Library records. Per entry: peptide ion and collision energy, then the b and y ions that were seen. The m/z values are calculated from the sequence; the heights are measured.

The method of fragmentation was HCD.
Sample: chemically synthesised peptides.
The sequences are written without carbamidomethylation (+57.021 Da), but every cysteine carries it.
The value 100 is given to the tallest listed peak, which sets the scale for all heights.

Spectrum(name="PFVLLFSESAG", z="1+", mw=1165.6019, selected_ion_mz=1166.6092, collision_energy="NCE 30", mz=[234.108,245.128,344.197,457.281,570.365,717.433,804.465,933.508], intensity=[2,52,100,77,38,16,5,3], ion=["y3","b2","b3","b4","b5","b6","b7","b8"])

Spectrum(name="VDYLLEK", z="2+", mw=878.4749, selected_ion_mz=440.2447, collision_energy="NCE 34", mz=[147.113,215.103,276.155,378.166,389.239,502.324,665.387,780.414], intensity=[43,38,59,8,81,38,72,100], ion=["y1","b2","y2","b3","y3","y4","y5","y6"])

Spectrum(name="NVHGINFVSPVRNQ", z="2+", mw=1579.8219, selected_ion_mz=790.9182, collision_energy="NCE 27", mz=[351.178,408.199,417.220,521.283,613.342,635.326,660.862,684.363,700.374,717.884,733.897,782.394,799.442,881.463,946.510,968.495,1060.553,1173.637,1230.659,1367.718], intensity=[26,12,5,17,14,5,5,100,24,7,7,62,12,12,10,5,24,7,38,7], ion=["b3","b4","y3","b5","y5","b6","b12^2+","y12^2+","y6","b13^2+","y13^2+","b7","y7","b8","y8","b9","y9","y10","y11","y12"])

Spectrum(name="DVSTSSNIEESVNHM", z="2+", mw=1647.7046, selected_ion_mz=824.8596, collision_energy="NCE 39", mz=[150.058,215.103,287.117,302.135,401.160,500.229,587.261,716.303,845.346,958.430,1072.473,1159.505,1246.537], intensity=[10,84,100,20,69,17,42,23,29,9,6,5,7], ion=["y1","b2","y2","b3","y3","y4","y5","y6","y7","y8","y9","y10","y11"])